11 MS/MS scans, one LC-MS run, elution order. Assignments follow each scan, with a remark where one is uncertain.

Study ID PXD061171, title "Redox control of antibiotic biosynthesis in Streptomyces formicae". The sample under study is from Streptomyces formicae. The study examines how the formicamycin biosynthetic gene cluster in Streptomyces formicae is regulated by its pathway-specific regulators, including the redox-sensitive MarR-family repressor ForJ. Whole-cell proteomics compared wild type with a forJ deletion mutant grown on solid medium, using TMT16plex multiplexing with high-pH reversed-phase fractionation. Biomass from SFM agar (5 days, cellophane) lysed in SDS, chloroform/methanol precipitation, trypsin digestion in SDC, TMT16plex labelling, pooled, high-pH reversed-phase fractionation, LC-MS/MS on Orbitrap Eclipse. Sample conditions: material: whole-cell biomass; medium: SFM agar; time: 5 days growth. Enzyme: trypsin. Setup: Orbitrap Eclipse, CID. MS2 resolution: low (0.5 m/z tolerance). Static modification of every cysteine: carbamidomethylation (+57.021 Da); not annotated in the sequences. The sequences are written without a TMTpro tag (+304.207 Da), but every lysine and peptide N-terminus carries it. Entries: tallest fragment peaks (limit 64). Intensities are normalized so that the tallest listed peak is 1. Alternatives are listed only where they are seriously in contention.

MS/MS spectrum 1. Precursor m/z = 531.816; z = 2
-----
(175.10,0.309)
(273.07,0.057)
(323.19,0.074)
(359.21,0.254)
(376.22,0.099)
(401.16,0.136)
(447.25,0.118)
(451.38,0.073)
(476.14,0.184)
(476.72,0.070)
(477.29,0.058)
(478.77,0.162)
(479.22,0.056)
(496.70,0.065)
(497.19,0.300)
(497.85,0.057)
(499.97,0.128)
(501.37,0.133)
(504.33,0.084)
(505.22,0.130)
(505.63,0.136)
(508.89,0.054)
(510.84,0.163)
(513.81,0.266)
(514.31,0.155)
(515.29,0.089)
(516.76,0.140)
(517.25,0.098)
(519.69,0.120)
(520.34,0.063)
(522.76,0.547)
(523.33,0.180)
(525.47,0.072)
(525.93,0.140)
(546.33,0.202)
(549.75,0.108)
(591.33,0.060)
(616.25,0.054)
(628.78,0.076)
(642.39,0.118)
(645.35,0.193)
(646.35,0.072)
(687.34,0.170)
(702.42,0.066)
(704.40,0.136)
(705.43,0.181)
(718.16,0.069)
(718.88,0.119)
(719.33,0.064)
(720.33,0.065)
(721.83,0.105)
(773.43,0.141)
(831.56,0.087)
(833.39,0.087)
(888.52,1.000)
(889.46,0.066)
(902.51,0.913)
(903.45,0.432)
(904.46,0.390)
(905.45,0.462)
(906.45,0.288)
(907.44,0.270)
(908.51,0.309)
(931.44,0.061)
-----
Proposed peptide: AAVVGADR (95%)
Chemical formula: C39[13C]7H80N12[15N]2O14 | Bond coverage: 7 of 7
Ion assignments:
- y1, 175.10
- y2-NH3, 273.07
- b1, 376.22
- y4-NH3, 401.16
- b2, 447.25
- y5, 517.25
- precursor-H2O^2, 522.76
- b3, 546.33
- y6, 616.25
- b4, 645.35
- b4+i, 646.35
- y7, 687.34
- b5, 702.42
- b6, 773.43
- b7, 888.52
- b7+i, 889.46

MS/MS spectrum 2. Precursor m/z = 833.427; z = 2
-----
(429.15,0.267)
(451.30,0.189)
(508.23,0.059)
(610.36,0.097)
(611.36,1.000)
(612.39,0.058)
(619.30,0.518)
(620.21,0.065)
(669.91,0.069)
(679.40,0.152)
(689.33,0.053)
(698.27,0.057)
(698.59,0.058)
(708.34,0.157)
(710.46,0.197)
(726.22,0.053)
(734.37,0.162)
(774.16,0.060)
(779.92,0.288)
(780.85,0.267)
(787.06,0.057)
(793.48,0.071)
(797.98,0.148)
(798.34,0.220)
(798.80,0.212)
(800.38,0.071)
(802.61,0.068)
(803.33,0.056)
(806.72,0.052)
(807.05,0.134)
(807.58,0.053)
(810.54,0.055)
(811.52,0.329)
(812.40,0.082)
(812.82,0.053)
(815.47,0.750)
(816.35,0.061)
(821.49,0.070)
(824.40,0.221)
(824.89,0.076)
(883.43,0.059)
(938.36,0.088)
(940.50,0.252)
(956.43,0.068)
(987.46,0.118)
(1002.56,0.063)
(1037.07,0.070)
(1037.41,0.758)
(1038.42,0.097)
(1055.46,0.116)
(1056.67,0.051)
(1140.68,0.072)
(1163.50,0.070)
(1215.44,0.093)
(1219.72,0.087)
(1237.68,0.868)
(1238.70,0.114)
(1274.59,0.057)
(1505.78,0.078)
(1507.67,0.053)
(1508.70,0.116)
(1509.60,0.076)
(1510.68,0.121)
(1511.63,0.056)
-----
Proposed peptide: no confident match

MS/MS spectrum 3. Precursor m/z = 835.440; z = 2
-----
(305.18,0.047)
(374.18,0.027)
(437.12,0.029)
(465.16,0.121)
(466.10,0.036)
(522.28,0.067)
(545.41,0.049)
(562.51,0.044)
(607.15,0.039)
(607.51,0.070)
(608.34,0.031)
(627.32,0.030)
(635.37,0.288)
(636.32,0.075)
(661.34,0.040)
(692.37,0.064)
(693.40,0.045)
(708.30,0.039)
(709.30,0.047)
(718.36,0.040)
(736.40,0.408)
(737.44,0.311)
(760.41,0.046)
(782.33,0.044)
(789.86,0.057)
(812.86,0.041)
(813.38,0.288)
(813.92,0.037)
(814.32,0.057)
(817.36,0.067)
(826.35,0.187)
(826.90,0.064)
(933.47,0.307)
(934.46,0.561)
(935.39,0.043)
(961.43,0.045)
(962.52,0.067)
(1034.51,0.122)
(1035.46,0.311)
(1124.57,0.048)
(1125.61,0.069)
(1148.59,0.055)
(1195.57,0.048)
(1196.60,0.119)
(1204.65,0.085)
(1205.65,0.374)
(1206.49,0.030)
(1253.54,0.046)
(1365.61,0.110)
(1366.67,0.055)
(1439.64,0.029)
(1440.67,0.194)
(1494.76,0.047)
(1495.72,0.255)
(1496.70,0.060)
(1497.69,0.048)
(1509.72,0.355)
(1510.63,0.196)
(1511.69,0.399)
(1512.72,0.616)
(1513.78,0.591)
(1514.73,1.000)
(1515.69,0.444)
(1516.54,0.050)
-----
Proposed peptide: CGLTPQYAGLER via the M+1 peak (90%)
Chemical formula: C66[13C]7H118N18[15N]2O22S | Bond coverage: 9 of 11
Ion assignments:
- b1, 465.16
- b1+i, 466.10
- b2, 522.28
- y5, 545.41
- b3, 635.37
- b3+i, 636.32
- b4-H2O, 718.36
- b4, 736.40
- y8, 933.47
- b6, 961.43
- y9, 1034.51
- b7, 1124.57
- b8, 1195.57
- y11, 1204.65
- b10, 1365.61
- b10+i, 1366.67
- b11, 1494.76

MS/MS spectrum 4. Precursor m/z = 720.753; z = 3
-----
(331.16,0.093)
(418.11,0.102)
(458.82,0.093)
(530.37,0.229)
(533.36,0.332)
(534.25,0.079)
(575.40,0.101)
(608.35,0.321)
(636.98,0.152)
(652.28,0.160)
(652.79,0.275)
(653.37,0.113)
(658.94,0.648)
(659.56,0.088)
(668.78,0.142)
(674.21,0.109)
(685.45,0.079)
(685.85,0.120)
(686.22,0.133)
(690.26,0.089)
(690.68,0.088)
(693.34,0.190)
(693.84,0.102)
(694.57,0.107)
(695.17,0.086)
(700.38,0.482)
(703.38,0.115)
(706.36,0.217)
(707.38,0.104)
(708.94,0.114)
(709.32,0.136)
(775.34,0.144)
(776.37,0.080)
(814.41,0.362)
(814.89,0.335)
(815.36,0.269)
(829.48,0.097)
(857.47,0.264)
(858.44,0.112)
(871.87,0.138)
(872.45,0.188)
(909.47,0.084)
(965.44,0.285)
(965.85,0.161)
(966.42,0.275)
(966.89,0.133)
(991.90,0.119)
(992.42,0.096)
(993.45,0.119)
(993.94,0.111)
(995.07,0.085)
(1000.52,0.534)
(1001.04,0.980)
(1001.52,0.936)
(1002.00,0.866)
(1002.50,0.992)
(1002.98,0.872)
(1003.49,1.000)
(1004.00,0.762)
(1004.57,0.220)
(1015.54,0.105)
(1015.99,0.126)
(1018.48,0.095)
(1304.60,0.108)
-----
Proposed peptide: not identified

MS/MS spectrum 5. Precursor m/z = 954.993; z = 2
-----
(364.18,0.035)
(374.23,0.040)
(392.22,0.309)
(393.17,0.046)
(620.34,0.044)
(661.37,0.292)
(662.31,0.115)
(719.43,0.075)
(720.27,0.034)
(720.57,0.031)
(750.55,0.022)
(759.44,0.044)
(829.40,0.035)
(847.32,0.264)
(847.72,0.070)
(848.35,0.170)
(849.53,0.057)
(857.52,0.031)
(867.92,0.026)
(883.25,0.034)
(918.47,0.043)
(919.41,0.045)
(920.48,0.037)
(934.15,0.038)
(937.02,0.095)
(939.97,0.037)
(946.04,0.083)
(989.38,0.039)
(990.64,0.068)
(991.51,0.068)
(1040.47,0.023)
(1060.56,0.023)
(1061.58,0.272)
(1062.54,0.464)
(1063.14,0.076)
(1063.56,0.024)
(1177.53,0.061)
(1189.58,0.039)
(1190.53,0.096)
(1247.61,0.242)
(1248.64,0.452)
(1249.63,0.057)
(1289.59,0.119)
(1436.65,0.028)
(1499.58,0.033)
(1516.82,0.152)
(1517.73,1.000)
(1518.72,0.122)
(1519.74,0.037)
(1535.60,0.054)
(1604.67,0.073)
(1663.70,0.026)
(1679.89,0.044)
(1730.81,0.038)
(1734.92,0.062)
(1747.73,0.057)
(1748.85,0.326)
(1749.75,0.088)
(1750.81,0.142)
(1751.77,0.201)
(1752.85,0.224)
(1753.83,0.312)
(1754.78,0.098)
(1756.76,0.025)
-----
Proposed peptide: SPGDADAAAEVFVQAR via the M+1 peak (90%)
Chemical formula: C76[13C]7H131N21[15N]2O28 | Bond coverage: 9 of 15
Ion assignments:
- a1, 364.18
- y3, 374.23
- b1, 392.22
- b1+i, 393.17
- y5, 620.34
- b4, 661.37
- b4+i, 662.31
- y6, 719.43
- y6+i, 720.27
- b6-H2O, 829.40
- b6, 847.32
- b7, 918.47
- y8, 919.41
- b8, 989.38
- y9, 990.64
- b9, 1060.56
- y10, 1061.58
- b10, 1189.58
- y12, 1247.61
- y15, 1516.82

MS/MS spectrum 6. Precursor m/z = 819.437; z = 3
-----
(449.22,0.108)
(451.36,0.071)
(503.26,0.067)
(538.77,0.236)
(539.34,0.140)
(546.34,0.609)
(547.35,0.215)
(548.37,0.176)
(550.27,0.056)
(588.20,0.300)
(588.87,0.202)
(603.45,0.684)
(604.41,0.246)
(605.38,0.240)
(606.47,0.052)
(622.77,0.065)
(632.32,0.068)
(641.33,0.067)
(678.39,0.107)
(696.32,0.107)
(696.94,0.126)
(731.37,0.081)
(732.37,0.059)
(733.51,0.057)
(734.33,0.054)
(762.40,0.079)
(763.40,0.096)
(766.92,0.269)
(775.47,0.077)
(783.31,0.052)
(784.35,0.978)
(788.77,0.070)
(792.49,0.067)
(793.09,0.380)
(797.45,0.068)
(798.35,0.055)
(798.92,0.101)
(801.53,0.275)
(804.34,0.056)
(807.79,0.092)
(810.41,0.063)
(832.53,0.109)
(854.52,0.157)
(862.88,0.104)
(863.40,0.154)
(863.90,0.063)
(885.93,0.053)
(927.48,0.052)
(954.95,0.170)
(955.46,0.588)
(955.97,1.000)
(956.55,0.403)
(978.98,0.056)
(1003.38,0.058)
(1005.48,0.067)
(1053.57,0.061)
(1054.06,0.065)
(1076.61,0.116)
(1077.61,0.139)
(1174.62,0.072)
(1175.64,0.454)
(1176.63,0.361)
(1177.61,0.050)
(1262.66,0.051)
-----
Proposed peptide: no peptide assigned

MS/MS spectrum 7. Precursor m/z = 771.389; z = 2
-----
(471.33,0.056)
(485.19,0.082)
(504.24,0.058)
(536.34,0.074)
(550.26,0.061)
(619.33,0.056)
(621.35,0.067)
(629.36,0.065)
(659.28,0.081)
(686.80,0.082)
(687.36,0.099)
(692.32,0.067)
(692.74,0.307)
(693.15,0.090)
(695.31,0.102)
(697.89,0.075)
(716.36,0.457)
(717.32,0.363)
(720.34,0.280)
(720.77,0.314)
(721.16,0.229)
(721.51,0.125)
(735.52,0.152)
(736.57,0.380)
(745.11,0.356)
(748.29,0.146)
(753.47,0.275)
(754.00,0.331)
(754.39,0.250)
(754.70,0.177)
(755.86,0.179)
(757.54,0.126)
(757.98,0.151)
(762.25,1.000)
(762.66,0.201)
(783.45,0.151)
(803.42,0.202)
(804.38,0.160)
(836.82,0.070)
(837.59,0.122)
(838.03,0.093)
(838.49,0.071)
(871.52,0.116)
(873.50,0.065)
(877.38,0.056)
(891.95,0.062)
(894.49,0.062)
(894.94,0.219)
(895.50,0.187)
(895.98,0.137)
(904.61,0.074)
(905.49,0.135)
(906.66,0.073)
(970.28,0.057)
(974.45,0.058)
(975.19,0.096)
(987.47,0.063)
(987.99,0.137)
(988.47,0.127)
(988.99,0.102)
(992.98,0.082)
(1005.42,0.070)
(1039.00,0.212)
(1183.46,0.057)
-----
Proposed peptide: unidentified

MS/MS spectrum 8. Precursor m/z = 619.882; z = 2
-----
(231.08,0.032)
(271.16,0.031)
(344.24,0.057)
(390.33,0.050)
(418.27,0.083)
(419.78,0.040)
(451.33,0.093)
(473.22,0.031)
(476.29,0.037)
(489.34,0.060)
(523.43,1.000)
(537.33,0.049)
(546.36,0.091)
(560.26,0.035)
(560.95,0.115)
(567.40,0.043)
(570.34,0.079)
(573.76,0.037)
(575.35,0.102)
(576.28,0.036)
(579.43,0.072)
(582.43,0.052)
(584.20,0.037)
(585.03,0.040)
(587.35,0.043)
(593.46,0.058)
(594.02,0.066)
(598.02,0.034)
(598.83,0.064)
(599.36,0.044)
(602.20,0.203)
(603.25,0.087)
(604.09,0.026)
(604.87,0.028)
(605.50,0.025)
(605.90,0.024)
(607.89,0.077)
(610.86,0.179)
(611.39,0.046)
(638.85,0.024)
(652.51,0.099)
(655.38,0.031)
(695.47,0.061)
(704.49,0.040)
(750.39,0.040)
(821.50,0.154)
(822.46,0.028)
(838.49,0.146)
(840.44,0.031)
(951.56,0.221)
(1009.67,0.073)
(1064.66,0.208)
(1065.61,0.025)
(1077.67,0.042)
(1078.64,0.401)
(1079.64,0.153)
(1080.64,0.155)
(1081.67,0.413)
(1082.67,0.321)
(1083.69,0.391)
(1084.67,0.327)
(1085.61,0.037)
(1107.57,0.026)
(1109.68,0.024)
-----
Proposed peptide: LAYWLIR (95%)
Chemical formula: C55[13C]7H96N12[15N]2O12 | Bond coverage: 6 of 6
Ion assignments:
- y2-NH3, 271.16
- a1, 390.33
- b1, 418.27
- b2, 489.34
- y4-NH3, 570.34
- y4, 587.35
- precursor-H2O^2, 610.86
- b3, 652.51
- y5, 750.39
- y6, 821.50
- y6+i, 822.46
- b4, 838.49
- b5, 951.56
- b6, 1064.66
- b6+i, 1065.61

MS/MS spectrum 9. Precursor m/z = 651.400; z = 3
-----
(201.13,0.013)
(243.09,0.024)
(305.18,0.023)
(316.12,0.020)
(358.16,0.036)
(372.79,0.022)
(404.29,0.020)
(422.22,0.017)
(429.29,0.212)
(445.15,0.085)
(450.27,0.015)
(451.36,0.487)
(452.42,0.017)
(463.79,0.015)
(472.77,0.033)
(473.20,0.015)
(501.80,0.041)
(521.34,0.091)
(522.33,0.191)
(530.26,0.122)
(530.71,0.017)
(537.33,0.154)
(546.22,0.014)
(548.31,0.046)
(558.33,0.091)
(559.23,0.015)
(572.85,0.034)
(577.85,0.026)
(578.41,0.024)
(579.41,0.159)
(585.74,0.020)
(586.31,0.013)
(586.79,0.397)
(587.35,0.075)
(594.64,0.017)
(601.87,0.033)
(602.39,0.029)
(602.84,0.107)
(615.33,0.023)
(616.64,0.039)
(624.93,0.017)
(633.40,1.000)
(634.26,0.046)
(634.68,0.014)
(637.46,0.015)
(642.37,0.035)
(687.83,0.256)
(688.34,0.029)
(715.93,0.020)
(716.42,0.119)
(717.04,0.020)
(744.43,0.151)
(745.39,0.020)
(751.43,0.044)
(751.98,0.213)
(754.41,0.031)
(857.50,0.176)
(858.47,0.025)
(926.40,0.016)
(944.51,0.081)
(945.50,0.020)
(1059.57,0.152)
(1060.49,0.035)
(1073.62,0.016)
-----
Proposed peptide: unidentified

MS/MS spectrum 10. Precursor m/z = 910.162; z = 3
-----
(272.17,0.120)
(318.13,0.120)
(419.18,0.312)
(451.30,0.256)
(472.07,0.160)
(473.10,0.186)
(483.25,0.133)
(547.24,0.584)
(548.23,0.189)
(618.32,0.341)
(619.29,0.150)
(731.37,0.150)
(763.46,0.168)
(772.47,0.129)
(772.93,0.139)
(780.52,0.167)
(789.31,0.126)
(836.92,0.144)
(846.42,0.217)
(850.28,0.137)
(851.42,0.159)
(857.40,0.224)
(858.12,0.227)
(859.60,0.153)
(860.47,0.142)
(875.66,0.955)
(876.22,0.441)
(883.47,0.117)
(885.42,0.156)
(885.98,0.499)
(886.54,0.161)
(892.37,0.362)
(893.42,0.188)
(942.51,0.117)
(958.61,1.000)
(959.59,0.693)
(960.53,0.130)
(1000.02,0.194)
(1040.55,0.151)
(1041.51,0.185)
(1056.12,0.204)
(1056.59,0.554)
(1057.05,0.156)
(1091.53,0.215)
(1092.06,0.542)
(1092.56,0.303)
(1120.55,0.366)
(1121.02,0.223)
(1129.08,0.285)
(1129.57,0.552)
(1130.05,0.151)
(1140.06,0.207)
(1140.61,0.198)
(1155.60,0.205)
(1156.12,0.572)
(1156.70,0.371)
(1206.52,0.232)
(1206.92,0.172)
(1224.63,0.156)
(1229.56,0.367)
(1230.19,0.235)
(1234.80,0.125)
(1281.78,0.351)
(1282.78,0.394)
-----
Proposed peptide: GLGIVDVPLICAQELDIAGAM(+15.99)PR (99%)
Chemical formula: C113[13C]7H203N29[15N]2O36S2 | Bond coverage: 11 of 22
Ion assignments:
- y2, 272.17
- y3, 419.18
- y5, 547.24
- y5+i, 548.23
- y6, 618.32
- y6+i, 619.29
- y7, 731.37
- y8, 846.42
- b6, 859.60
- b14^2, 885.42
- y9-NH3 or b15^2, 942.51
- b7, 958.61
- b16^2, 1000.02
- b17^2, 1056.59
- b18^2, 1092.06
- b19^2, 1120.55
- b20^2, 1156.12
- b21^2, 1229.56
- b10, 1281.78

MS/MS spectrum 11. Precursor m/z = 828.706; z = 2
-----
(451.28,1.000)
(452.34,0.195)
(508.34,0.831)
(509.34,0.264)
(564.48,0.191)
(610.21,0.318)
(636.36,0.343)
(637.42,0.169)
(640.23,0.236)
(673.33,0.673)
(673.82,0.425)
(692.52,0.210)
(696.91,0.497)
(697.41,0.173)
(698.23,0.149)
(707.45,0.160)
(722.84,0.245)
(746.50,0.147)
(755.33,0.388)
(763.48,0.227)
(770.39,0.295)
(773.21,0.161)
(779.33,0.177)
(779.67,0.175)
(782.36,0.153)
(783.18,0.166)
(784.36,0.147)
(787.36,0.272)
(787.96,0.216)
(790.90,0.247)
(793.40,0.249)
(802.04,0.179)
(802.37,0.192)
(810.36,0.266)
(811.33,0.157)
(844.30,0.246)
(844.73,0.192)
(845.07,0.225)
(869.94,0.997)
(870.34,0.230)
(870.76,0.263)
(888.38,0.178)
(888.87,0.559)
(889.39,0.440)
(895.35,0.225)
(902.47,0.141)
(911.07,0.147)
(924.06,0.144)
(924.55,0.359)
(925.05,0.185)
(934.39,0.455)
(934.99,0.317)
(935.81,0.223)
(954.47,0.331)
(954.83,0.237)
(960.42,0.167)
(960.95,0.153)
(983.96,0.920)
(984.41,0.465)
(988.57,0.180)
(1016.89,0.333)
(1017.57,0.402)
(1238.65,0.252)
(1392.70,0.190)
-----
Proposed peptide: unassigned